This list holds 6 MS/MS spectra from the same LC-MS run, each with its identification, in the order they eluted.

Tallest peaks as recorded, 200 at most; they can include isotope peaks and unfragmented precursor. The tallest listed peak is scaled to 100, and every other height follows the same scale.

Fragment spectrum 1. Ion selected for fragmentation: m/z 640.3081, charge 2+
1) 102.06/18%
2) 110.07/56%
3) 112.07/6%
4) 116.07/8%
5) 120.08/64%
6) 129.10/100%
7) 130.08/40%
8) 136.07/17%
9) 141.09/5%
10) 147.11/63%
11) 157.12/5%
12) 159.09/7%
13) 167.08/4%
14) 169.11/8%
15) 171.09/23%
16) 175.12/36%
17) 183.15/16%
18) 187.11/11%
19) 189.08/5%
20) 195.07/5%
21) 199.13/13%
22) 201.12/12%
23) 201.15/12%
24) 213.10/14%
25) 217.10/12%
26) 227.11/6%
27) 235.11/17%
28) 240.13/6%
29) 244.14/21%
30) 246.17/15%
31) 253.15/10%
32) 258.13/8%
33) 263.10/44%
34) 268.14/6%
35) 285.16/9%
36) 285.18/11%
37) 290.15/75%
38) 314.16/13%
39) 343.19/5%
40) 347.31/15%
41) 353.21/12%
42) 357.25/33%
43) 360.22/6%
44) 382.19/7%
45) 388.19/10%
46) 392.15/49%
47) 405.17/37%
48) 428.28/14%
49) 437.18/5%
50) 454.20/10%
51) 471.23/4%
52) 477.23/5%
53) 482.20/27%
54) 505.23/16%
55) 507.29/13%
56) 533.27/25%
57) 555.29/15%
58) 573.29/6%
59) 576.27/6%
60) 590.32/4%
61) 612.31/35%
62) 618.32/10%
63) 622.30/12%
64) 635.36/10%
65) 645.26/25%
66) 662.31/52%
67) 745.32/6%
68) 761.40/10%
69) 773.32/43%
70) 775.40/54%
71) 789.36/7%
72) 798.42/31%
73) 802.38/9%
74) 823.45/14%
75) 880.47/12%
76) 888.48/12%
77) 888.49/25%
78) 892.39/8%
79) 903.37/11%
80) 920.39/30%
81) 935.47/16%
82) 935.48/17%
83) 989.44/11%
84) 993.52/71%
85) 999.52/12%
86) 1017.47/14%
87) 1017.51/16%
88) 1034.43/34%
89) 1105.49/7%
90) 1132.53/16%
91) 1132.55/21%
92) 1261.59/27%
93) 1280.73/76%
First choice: [+42.0106]-STNHYQFNVK
ID confidence: 0.99
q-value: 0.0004 | Residues the ladder does not order: S1-N3
Assigned peaks:
102.06: a1
110.07: immonium H
120.08: immonium F
136.07: immonium Y
147.11: y1
343.19: y3-NH3
360.22: y3
454.20: a4
482.20: b4
507.29: y4
618.32: y5-NH3
635.36: y5
645.26: b5
745.32: a6
773.32: b6
798.42: y6
892.39: a7
903.37: b7-NH3
920.39: b7
935.48: y7
1034.43: b8
1132.55: y9-H2O

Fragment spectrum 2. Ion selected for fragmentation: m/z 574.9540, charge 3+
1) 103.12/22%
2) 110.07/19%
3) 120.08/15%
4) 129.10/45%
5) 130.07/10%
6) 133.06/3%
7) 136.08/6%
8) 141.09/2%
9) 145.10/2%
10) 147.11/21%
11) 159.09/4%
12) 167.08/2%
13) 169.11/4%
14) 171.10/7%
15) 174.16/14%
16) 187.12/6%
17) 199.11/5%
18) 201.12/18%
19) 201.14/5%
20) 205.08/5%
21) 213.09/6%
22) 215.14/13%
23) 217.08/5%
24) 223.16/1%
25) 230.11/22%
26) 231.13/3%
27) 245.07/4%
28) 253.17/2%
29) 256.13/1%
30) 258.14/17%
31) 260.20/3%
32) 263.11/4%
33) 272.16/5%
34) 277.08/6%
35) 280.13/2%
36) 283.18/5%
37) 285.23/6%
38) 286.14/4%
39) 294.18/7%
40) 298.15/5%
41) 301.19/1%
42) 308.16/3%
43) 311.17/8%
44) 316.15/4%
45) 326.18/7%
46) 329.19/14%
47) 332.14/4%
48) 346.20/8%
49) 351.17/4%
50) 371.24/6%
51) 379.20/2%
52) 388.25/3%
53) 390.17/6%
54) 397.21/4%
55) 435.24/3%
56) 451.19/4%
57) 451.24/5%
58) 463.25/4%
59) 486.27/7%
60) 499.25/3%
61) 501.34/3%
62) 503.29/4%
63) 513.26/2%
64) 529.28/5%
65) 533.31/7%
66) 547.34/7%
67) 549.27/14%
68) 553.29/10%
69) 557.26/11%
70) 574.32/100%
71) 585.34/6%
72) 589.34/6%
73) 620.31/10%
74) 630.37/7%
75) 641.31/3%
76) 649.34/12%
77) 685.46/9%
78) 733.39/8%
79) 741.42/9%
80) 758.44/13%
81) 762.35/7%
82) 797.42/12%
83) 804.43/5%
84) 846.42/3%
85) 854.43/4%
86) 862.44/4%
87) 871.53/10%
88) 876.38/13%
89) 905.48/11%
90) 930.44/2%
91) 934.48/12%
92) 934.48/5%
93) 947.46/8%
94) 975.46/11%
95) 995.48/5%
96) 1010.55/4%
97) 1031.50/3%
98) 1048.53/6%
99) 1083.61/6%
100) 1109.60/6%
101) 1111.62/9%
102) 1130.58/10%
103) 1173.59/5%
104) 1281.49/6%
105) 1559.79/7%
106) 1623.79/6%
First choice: VPESHPDVNVVDLM[+15.9949]R
ID confidence: 0.90
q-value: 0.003 | Residues the ladder does not order: P2-D7, L13-R15
Assigned peaks:
110.07: immonium H
308.16: b3-H2O
371.24: y3-CH4SO
435.24: y3
486.27: y4-CH4SO
585.34: y5-CH4SO
649.34: y5
762.35: b7
862.44: y7
947.46: a9
975.46: b9
1109.60: y10-CH4SO
1173.59: b11
1559.79: y14-CH4SO
1623.79: y14
Further peaks fit a co-eluting peptide: M[+15.9949]ELQEIQLK [z=2] - y2 260.20, b2 277.08, y3 388.25, b3 390.17, y4 501.34, y6 758.44, y7 871.53

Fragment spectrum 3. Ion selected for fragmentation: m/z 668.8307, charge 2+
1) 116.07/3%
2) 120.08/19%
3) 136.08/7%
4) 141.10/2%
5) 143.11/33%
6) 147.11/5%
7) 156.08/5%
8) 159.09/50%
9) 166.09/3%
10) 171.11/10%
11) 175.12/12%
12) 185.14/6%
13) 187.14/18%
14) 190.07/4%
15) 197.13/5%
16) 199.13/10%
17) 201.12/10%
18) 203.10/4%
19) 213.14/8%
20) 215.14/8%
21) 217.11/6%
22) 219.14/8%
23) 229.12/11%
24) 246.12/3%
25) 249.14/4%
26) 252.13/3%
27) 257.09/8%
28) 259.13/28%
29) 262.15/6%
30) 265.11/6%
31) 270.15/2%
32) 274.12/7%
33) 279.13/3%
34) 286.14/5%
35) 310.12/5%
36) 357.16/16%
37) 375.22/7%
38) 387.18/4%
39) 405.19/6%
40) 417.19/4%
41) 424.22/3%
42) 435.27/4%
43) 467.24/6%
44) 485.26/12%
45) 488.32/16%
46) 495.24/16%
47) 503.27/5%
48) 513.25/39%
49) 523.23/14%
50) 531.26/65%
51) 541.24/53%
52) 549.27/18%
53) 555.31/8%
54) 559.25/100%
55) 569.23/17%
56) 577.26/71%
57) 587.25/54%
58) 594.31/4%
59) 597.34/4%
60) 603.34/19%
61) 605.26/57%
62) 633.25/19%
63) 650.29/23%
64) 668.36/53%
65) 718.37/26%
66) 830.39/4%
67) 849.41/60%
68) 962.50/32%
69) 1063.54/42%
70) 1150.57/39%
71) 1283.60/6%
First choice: WSTLMDDLISR
ID confidence: 0.99
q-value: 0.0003 | Residues the ladder does not order: none
Assigned peaks:
159.09: immonium W
175.12: y1
246.12: a2
262.15: y2
274.12: b2
357.16: b3-H2O
488.32: y4
603.34: y5
718.37: y6
849.41: y7
962.50: y8
1063.54: y9
1150.57: y10

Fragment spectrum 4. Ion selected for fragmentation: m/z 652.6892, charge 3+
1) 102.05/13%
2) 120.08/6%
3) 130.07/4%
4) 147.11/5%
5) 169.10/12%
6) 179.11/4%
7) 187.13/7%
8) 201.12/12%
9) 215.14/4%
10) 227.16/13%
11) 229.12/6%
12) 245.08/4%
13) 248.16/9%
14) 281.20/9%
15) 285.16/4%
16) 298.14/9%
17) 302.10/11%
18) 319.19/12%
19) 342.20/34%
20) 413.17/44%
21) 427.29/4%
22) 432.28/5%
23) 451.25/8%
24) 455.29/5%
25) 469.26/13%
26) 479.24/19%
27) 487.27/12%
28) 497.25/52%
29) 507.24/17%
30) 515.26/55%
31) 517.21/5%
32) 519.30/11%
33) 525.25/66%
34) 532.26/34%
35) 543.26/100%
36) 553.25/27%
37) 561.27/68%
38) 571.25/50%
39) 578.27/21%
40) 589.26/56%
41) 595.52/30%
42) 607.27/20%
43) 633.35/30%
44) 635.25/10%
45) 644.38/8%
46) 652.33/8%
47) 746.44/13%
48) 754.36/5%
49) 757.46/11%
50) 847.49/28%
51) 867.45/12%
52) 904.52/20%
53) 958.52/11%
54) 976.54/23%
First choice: IIDLPAEDIETINSLATK
ID confidence: 0.99
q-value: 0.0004 | Residues the ladder does not order: I1-D3, P5-D8, N13-S14, L15-A16
Assigned peaks:
102.05: immonium E
147.11: y1
248.16: y2
342.20: b3
427.29: a4
432.28: y4
455.29: b4
633.35: y6
746.44: y7
847.49: y8
867.45: b8
958.52: y9-H2O
976.54: y9

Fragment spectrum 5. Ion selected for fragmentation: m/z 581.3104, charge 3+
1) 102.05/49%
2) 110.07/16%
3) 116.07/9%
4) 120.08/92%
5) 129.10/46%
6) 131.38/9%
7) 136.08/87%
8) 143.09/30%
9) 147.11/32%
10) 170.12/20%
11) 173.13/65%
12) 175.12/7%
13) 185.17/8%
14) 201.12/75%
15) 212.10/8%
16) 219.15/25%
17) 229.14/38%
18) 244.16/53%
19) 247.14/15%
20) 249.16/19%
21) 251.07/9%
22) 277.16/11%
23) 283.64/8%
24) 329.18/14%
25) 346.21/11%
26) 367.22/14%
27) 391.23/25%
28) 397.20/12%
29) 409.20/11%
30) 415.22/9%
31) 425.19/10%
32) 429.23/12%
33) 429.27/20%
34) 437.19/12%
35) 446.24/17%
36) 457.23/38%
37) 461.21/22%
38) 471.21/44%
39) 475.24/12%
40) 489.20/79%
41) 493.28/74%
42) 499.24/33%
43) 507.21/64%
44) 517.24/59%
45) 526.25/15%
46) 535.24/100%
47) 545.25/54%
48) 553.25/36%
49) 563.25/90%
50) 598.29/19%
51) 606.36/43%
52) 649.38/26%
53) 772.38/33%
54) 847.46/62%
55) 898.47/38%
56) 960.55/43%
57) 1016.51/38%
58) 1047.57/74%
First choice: FVAQIDAVEYIFQAK
ID confidence: 0.99
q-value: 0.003 | Residues the ladder does not order: F1-V2, A3-Q4, I5-V8, E9-Y10, Q13-A14
Assigned peaks:
102.05: immonium E
120.08: immonium F
129.10: y1-H2O
136.08: immonium Y
147.11: y1
201.12: y2-NH3
219.15: a2
247.14: b2
329.18: y3-NH3
346.21: y3
446.24: b4
493.28: y4
606.36: y5
898.47: y7
Further peaks fit a co-eluting peptide: ISIDDLLFPK [z=2] - y3 391.23, b4 429.23, y8 960.55, y9 1047.57

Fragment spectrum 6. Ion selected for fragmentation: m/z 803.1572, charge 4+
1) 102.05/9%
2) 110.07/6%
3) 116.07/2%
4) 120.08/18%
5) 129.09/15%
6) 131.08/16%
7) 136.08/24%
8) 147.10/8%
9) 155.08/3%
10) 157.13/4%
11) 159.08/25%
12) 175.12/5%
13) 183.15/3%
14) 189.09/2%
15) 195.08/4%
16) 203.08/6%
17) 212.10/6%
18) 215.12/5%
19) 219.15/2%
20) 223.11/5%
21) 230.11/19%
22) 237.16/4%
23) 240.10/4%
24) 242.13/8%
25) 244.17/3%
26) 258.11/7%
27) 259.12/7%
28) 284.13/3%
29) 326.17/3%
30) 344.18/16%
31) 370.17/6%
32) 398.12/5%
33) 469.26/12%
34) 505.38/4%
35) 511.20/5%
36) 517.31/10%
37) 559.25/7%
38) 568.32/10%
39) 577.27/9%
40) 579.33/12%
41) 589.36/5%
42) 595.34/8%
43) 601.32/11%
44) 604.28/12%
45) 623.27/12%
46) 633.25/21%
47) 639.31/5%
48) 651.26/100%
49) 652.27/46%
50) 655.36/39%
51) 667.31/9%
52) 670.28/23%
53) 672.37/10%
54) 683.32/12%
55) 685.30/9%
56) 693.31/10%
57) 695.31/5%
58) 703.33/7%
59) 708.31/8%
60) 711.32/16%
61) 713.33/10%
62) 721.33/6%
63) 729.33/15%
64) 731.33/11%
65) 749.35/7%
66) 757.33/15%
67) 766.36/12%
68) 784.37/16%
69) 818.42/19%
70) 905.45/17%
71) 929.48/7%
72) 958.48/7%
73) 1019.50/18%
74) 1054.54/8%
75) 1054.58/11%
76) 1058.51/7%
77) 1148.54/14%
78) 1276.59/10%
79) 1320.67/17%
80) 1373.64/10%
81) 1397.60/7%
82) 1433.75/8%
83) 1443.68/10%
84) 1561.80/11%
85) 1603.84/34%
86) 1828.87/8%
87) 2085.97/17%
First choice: SATQLTEYGIQHLHQLLQENSYSVFFR
ID confidence: 0.90
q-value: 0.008 | Residues the ladder does not order: A2-L17
Assigned peaks:
110.07: immonium H
120.08: immonium F
131.08: a2
136.08: immonium Y
175.12: y1
326.17: internal LTE-H2O
344.18: internal LTE
370.17: b4-H2O
469.26: y3
568.32: y4
655.36: y5
818.42: y6
905.45: y7
1019.50: y8
1148.54: y9
1276.59: y10
1561.80: y26++

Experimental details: Enzymatic digestion was performed using trypsin.